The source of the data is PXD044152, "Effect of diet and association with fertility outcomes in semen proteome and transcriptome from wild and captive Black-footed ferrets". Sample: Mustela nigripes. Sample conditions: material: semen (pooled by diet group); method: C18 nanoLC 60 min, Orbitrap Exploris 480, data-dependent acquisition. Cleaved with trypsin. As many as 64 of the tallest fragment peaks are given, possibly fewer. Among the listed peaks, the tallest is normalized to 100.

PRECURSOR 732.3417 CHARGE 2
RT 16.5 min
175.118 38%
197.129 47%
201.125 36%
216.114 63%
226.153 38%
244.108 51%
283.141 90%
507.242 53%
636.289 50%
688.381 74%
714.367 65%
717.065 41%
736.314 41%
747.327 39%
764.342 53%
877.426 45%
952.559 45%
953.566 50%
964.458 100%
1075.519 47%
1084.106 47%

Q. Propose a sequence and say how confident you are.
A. GWQQSLQESDASK, probability 99%

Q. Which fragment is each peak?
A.
201.125 → internal SL
216.114 → a2
244.108 → b2
507.242 → y5
636.289 → y6
764.342 → y7
877.426 → y8
964.458 → y9

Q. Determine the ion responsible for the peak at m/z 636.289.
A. The peak at m/z 636.289 belongs to y6, i.e. the last 6 residues (ESDASK), charge 1+.

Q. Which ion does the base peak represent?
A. m/z 964.458 corresponds to y9, i.e. the last 9 residues (SLQESDASK), charge 1+.

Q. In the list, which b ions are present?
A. b2.